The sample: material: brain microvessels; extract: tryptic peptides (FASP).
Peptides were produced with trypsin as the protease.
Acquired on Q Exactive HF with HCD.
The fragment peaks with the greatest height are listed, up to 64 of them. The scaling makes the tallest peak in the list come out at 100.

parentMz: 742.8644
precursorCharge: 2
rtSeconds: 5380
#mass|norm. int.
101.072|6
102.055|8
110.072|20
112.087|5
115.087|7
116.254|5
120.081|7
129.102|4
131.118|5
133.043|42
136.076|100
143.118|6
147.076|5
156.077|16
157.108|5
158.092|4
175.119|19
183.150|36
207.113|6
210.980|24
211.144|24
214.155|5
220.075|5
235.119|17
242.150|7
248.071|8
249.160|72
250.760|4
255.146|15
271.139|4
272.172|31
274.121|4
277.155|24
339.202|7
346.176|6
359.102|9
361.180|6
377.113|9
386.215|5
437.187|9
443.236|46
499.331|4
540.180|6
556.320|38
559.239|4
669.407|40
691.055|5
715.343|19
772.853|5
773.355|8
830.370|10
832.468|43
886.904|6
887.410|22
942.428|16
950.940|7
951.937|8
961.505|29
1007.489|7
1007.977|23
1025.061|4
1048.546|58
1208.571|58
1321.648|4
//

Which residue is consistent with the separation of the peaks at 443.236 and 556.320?
The gap amounts to 113.084; the matching residue is leucine or isoleucine (L/I) at residue mass 113.084.

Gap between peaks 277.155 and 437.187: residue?
The spacing of 160.032 matches cysteine (C) with carbamidomethylation, whose residue mass is 160.031.

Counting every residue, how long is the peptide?
Length: 12 residues.

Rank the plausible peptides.
YLC(+57.02)SEYLLGNPR [0.99]

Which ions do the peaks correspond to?
m/z 102.055: immonium E
m/z 112.087: immonium R-NH3
m/z 133.043: immonium C(cam)
m/z 136.076: immonium Y
m/z 157.108: y1-H2O
m/z 158.092: y1-NH3
m/z 175.119: y1
m/z 220.075: internal-C(+57.02)S-CO
m/z 248.071: internal-C(+57.02)S
m/z 249.160: a2
m/z 255.146: y2-NH3
m/z 272.172: y2
m/z 274.121: internal-LC(+57.02)
m/z 277.155: b2
m/z 359.102: internal-C(+57.02)SE-H2O
m/z 377.113: internal-C(+57.02)SE
m/z 386.215: y3
m/z 437.187: b3
m/z 443.236: y4
m/z 540.180: internal-C(+57.02)SEY
m/z 556.320: y5
m/z 669.407: y6
m/z 832.468: y7
m/z 961.505: y8
m/z 1048.546: y9
m/z 1208.571: y10
m/z 1321.648: y11

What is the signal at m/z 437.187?
Peak at m/z 437.187, assigned b3: the first 3 residues (YLC), charge 1+.

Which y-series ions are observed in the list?
y1, y2, y3, y4, y5, y6, y7, y8, y9, y10 and y11.

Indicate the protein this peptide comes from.
Carboxypeptidase Z (CPZ, Q66K79), residues 264 to 275.